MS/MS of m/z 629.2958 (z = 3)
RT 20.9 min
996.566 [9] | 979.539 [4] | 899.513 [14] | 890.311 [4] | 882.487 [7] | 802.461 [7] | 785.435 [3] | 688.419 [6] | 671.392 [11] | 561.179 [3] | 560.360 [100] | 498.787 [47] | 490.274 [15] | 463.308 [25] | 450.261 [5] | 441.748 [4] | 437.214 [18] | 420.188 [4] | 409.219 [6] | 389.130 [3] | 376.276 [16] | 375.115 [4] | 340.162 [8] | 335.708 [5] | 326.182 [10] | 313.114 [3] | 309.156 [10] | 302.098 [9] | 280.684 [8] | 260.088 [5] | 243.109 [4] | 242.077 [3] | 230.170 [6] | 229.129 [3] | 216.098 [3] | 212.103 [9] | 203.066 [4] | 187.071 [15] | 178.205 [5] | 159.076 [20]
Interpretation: DADSGDSQNPPNQPSK[TMT6plex], 0.99
Modified residues: a TMT 6/10/11-plex tag on K16; Calculated monoisotopic mass: 1884.8653 Da; Precursor error: +0.2 ppm; Intensity explained: 93%; Bonds covered: 11 of 15
Peak labels:
a2	159.076
b2	187.071
int DS	203.066
int NP	212.103
int SQ	216.098
tag ion	230.170
int DSG-18	242.077
int QN	243.109
int DSG	260.088
y3^2	280.684
b3	302.098
int NPP	309.156
y4-18^2	335.708
int QNP	340.162
int DSGD	375.115
y1	376.276
b4	389.130
int QNPP	437.214
y6-17^2	441.748
y6^2	450.261
y2	463.308
y7-17^2	490.274
y7^2	498.787
y3	560.360
b6	561.179
y4-17	671.392
y4	688.419
y5-17	785.435
y5	802.461
y6-17	882.487
b9	890.311
y6	899.513
y7-17	979.539
y7	996.566

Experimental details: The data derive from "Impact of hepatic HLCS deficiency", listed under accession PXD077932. The sample was obtained from Mus musculus. Recorded for this sample: run type: fraction series; material: liver; genotype: Hlcs floxed; time: 24 h fasted; tmt mix: eGFP-injected control and iCre-injected Hlcs liver knockout; fraction: 21. Protease: trypsin. These are HCD spectra acquired on Orbitrap Fusion Lumos.